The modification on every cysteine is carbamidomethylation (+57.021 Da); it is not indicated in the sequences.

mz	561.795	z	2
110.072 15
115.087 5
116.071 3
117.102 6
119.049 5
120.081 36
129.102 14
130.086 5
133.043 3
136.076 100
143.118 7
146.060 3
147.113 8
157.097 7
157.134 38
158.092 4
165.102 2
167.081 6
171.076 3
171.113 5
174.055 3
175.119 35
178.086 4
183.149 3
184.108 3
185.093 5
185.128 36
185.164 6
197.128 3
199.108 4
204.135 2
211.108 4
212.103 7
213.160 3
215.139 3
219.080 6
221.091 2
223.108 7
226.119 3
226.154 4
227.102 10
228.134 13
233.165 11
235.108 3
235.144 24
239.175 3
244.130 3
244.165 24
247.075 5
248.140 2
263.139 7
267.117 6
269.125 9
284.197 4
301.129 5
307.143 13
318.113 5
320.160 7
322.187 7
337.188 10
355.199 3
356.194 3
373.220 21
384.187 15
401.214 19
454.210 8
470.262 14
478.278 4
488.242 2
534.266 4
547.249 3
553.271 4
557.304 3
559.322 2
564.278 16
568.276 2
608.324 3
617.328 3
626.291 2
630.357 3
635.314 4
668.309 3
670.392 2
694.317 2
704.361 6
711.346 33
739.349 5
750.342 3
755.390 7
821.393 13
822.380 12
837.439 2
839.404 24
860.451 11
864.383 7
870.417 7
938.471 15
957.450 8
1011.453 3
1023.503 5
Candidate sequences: {"VYGVSFPEPK": "99%"}
Formula: C54H79N11O15
Calculated mass: 1121.5757 Da
Backbone bonds with an ion: 7 of 9
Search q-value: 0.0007
Precursor neutral mass: 1121.575 Da
Order not shown by the fragments: V1-Y2, P7-E8
Identified fragments: 147.113 y1; 244.165 y2; 470.262 y4; 617.328 y5; 704.361 y6; 860.451 y8; 263.139 b2; 320.160 b3; 129.102 y1-H2O; 130.086 y1-NH3; 226.154 y2-H2O; 355.199 y3-H2O; 401.214 b4-H2O; 635.314 b6-H2O; 235.144 a2; 226.119 int(GVS-H2O); 244.130 int(GVS); 120.081 immonium F; 136.076 immonium Y

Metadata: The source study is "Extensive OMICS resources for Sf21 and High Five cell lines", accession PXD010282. Organisms in this study: Spodoptera frugiperda and Trichoplusia ni. Sample conditions: strain: Sf21; material: cells; extract: tryptic peptides, high pH reversed-phase prefractionated; method: MaxQuant Andromeda peak list, HCD FTMS. Protease: trypsin. Where isotope peaks gave a fragment's charge, it was converted to its singly charged m/z.